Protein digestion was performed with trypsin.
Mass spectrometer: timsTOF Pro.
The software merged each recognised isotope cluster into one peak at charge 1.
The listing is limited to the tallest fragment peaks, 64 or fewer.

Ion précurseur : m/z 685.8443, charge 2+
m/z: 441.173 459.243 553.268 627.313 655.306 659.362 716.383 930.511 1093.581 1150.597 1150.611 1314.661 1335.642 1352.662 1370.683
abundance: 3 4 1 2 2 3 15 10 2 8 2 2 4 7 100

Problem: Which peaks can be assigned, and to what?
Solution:
mz,ion
459.243,y3 +FHR
659.362,y5 +SI
716.383,y6 +G
930.511,y7 +K(hib)
1093.581,y8 +Y
1150.597,y9 +G
441.173,b4
655.306,b5 +K(hib)
627.313,a5
1370.683,p

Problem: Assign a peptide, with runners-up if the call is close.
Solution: GYGYK(hib)GSIFHR - 90%

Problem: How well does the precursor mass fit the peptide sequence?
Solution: -2.8 ppm, based on a calculated m/z of 685.8462.

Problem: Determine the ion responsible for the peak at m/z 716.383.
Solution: Peak m/z 716.383 -> y6: the last 6 residues (GSIFHR), charge 1+.

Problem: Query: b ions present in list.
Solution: b4 and b5.